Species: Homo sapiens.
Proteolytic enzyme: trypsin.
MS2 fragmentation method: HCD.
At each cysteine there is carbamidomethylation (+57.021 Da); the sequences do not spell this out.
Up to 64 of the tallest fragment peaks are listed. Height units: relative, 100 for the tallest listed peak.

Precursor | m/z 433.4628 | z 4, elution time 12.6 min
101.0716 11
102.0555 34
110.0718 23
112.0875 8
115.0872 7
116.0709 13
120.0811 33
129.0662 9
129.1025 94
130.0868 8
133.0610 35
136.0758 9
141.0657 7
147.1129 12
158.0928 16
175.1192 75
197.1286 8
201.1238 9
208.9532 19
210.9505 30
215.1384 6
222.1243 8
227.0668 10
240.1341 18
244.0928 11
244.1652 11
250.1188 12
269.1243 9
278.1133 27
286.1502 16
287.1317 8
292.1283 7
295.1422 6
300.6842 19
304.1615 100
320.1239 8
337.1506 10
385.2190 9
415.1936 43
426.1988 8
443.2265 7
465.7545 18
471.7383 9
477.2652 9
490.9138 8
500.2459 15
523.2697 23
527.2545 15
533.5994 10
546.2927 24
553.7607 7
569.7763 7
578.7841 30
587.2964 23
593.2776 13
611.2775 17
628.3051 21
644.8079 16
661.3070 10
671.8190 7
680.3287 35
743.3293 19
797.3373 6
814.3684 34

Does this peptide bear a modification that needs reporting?
No modifications to list.

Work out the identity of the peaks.
175.12 (y1 +R); 304.16 (y2 +E); 546.29 (y4 +LE); 465.75 (y7++ +RLD); 523.27 (y8++ +D); 587.30 (y9++ +Q); 644.81 (y10++ +D); 680.33 (y11++ +A); 244.09 (b2 +DQ); 443.23 (b4 +KA); 593.28 (b10++); 158.09 (y1-NH3); 286.15 (y2-H2O); 287.13 (y2-NH3); 415.19 (y3-H2O); 578.78 (y9-NH3++); 671.82 (y11-NH3++); 227.07 (b2-NH3); 426.20 (b4-NH3); 527.25 (b9-NH3++); 385.22 (int. DRL); 500.25 (int. DRLD); 101.07 (immonium Q); 102.06 (immonium E); 112.09 (immonium R-NH3)

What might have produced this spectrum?
1. DQKADQDRLDLEER: 99%